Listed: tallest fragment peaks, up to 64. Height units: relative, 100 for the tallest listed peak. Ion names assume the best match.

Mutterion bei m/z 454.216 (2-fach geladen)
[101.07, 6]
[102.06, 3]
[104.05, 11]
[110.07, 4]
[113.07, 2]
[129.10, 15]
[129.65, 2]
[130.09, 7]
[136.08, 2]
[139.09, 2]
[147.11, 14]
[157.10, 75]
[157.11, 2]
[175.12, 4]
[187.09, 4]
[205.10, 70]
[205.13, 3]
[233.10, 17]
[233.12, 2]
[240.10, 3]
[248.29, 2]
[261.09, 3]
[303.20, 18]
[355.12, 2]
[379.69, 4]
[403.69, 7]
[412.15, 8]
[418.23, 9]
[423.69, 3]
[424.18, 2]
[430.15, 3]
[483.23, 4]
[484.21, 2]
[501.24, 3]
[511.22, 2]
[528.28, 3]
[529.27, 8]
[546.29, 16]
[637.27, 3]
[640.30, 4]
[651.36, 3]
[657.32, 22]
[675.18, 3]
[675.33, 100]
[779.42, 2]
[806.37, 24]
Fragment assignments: 147.11 -> y1 +K, 303.20 -> y3 +GV, 418.23 -> y4 +D, 546.29 -> y5 +Q, 675.33 -> y6 +E, 806.37 -> y7 +M, 403.69 -> y7++, 233.10 -> b2 +TM, 129.10 -> y1-H2O, 130.09 -> y1-NH3, 528.28 -> y5-H2O, 529.27 -> y5-NH3, 657.32 -> y6-H2O, 205.10 -> a2, 157.10 -> int(GV), 261.09 -> int(ME), 101.07 -> imm Q, 102.06 -> imm E, 104.05 -> imm M
Likeliest peptide: TMEQDGVK, near certain, 99%
PTMs: none | Theoretical neutral mass: 906.4117 Da | From protein: Uncharacterized protein (C3Y92_12015, A0A4P6HL55) | Location: 25-32 | Precursor neutral mass: 906.417 Da | Stretches of unproven order: G6-V7

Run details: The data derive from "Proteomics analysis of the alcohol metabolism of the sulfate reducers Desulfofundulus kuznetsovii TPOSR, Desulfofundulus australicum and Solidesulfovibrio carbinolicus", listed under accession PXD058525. Experimental condition: material: cells; genotype: wild type; treatment: electron donor: methanol; dose: 20 mM; medium: sulfate basal medium with cobalt and vitamin B12; time: mid-exponential phase. Protein digestion was performed with trypsin. The measurements used Orbitrap Exploris 480 as the mass spectrometer and HCD for fragmentation.